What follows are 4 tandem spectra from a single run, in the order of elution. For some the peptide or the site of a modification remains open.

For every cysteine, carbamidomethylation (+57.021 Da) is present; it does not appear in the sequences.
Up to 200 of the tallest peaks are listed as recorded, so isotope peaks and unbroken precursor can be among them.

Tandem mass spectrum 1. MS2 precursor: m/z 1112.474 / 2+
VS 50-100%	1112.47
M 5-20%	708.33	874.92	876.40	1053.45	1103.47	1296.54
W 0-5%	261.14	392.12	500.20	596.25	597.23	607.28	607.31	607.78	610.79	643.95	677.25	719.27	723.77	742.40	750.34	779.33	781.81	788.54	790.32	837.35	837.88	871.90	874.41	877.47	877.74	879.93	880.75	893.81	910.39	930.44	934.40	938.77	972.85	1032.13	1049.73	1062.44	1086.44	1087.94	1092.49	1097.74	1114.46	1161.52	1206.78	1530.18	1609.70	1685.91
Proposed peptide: EQNQNSNLNETDETCNVSK
ID confidence: 90%
Mods: only the fixed ones | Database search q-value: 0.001
Annotation: 500.20 -> b4, 596.25 -> b5-18, 597.23 -> b5-17, 607.28 -> y5, 708.33 -> y6, 910.39 -> b8-18, 934.40 -> y8-18, 1053.45 -> y9, 1103.47 -> parent-18(2+), 1112.47 -> parent(2+), 1296.54 -> y11

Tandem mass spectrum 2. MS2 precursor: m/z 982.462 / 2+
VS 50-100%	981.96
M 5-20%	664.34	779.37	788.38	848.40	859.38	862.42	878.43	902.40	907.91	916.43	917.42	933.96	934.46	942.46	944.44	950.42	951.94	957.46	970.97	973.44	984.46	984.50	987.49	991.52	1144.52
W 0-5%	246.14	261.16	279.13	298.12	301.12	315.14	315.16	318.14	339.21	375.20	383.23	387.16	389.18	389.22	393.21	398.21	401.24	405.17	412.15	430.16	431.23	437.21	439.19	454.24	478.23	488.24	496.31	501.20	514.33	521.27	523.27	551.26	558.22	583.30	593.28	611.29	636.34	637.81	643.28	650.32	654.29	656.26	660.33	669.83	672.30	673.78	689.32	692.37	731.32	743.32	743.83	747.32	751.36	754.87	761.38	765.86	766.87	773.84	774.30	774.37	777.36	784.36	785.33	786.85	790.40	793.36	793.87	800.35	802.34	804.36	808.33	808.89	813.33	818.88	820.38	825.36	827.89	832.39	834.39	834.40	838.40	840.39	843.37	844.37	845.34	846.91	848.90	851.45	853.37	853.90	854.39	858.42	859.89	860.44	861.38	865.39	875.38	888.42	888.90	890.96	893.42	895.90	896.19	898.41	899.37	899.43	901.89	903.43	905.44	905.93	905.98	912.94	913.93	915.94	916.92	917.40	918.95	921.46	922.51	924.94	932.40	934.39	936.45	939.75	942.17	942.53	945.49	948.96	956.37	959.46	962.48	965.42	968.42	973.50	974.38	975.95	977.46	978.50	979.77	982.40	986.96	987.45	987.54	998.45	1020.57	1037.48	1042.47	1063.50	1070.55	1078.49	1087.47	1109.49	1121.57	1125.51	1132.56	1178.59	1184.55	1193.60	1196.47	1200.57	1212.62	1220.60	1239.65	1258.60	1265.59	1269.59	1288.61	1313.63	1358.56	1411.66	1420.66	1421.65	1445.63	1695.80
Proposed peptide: no confident match

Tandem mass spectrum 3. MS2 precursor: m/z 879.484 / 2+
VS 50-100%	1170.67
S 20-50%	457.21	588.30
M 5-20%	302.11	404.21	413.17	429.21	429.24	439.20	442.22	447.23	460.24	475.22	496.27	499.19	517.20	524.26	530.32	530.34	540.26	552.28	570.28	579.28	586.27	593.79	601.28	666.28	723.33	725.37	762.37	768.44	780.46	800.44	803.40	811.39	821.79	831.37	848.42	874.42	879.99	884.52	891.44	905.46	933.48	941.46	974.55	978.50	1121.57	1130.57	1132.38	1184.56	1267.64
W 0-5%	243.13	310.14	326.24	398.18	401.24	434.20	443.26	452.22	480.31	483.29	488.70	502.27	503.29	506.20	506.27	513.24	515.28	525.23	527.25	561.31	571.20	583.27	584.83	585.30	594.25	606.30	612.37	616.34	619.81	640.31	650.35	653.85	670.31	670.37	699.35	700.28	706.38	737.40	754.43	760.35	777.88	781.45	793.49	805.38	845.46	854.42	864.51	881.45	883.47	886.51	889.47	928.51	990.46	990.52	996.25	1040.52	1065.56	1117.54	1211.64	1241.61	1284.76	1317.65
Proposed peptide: EPTFIPVVVGLLDSSGK
ID confidence: 35%
Other contenders: something else (65%)
Annotation: 310.14 -> b3-18, 429.24 -> y9-18(2+), 457.21 -> b4-18, 475.22 -> b4, 588.30 -> b5, 974.55 -> y10, 1170.67 -> y12

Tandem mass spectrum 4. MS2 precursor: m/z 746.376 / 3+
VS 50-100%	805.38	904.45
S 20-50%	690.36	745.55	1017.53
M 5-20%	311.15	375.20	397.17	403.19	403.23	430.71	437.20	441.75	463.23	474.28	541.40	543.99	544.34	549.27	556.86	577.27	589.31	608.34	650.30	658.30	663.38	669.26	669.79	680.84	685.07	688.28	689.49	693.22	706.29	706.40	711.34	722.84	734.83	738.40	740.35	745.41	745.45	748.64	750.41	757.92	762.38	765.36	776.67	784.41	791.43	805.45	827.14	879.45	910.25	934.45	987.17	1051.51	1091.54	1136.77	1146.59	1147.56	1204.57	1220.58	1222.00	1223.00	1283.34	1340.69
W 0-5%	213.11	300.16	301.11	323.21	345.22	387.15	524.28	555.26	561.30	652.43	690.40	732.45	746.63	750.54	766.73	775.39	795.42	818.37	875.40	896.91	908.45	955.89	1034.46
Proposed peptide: no reliable match

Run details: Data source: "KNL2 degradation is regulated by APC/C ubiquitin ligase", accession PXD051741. The sample was obtained from Arabidopsis thaliana. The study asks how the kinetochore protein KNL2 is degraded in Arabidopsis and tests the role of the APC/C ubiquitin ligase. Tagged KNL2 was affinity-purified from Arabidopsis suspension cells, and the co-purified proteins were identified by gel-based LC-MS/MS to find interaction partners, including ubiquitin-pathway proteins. The proteins were cleaved with trypsin. MS used: maXis.